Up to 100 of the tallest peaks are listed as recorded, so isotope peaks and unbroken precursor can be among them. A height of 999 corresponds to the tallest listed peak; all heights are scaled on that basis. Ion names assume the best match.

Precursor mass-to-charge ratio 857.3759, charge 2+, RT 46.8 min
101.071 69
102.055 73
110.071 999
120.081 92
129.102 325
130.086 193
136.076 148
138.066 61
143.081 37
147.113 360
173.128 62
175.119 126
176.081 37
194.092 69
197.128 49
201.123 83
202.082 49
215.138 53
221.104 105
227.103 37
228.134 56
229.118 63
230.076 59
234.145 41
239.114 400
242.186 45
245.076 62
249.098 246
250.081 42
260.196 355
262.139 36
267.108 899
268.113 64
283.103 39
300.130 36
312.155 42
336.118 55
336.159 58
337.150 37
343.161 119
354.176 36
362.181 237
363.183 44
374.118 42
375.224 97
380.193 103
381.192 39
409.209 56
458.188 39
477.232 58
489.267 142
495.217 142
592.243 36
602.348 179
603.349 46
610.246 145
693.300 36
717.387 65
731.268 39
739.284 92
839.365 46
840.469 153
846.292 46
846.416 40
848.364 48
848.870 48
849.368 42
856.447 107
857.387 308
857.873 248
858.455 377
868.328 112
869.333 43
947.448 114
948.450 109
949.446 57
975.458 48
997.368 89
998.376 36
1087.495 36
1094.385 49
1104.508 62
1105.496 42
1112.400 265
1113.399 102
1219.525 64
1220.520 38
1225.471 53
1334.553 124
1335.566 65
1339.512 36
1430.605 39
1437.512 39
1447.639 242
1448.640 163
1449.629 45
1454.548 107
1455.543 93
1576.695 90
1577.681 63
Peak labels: 147.11 -> y1 +K, 260.20 -> y2 +L, 375.22 -> y3 +D, 489.27 -> y4 +N, 602.35 -> y5 +L, 717.39 -> y6 +D, 846.42 -> y7 +E, 975.46 -> y8 +E, 1104.51 -> y9 +E, 1219.53 -> y10 +D, 1334.55 -> y11 +D, 1447.64 -> y12 +L, 1576.70 -> y13 +E, 267.11 -> b2 +HE, 380.19 -> b3 +L, 495.22 -> b4 +D, 610.25 -> b5 +D, 739.28 -> b6 +E, 868.33 -> b7 +E, 997.37 -> b8 +E, 1112.40 -> b9 +D, 1225.47 -> b10 +L, 1339.51 -> b11 +N, 1454.55 -> b12 +D, 129.10 -> y1-H2O, 130.09 -> y1-NH3, 242.19 -> y2-H2O, 1430.61 -> y12-NH3, 249.10 -> b2-H2O, 362.18 -> b3-H2O, 592.24 -> b5-H2O, 1094.39 -> b9-H2O, 1437.51 -> b12-NH3, 239.11 -> a2, 848.36 -> p-H2O^2, 201.12 -> int LD-CO, 202.08 -> int ND-CO, 228.13 -> int LN, 229.12 -> int LD, 230.08 -> int ND, 245.08 -> int DE, 343.16 -> int DLN, 374.12 -> int DEE, 458.19 -> int DLND, 102.06 -> E immonium, 110.07 -> H immonium, 268.11 -> b2 isotope, 363.18 -> b3-H2O isotope, 603.35 -> y5 isotope, 848.87 -> p-H2O^2 isotope, 849.37 -> p-H2O^2 2nd isotope, 869.33 -> b7 isotope, 998.38 -> b8 isotope, 1113.40 -> b9 isotope, 1220.52 -> y10 isotope, 1335.57 -> y11 isotope, 1448.64 -> y12 isotope, 1455.54 -> b12 isotope
Candidate sequences:
* HELDDEEEDLNDLK (99%)
Error: -0.3 ppm
Matched intensity: 71%
Bond coverage: 13 of 13
Source protein: Ribosome biogenesis protein NOP53 (CG1785, Q9W3C2)
Taxon: Drosophila melanogaster
Order not shown by the fragments: none

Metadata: The biological material was derived from Drosophila melanogaster. The peptides result from digestion with trypsin. The spectra come from Q Exactive, and fragmentation was by HCD.